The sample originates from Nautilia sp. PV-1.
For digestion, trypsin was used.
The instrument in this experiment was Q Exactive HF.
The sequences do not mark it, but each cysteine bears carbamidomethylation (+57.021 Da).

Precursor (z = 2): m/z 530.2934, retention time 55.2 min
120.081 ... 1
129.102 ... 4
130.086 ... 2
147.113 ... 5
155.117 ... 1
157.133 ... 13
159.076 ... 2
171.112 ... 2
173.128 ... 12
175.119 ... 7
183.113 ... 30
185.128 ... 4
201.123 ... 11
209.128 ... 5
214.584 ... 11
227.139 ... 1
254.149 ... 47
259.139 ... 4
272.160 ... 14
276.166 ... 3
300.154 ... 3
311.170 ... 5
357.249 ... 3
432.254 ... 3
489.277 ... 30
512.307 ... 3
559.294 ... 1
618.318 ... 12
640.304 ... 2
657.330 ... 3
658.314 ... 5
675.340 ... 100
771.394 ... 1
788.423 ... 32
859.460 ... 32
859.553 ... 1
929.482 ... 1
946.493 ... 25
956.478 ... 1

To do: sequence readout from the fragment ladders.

The 2+ precursor at m/z 530.2934 corresponds to a neutral mass of 1058.572 Da.

y fragments, read from the C-terminus, starting with one water and one proton (19.018):
y1 175.119: +156.101 = R
y2 276.166: +101.047 = T
y(n) 432.254: +156.088 = possibly R, or G + V (order not shown)
y(n) 489.277: +57.023 = G
y(n) 618.318: +129.041 = E
y(n) 675.340: +57.022 = G
y(n) 788.423: +113.083 = L/I
y(n) 859.460: +71.037 = A
y(n) 946.493: +87.033 = S
Step from the final y ion to the whole peptide (MH+): 113.09 = L/I

b series | from N-terminus | start H+ (1.007):
b2 201.123: +200.116 = possibly L/I + S, or T + V (order not shown)
b3 272.160: +71.037 = A

So far the sequence reads LSALGEG[156.088 Da]TR, with masses in place of the unread parts. Read L as L or I.

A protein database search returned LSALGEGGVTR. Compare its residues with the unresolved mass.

Gap 156.088 -> GV (156.090)
Calculated mass 1058.572 Da; observed 1058.572 Da.

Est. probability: 0.99
Assignments: 675.340 = y7; 254.149 = b3-H2O; 859.460 = y9; 788.423 = y8; 489.277 = y5; 183.113 = b2-H2O; 946.493 = y10; 272.160 = b3; 157.133 = internal AL-CO; 173.128 = a2; 618.318 = y6; 201.123 = b2; 175.119 = y1; 658.314 = y7-NH3; 259.139 = y2-NH3; 185.128 = internal AL; 432.254 = y4; 657.330 = y7-H2O; 276.166 = y2; 300.154 = internal LGE; 159.076 = internal SA; 171.112 = internal LG; 771.394 = y8-NH3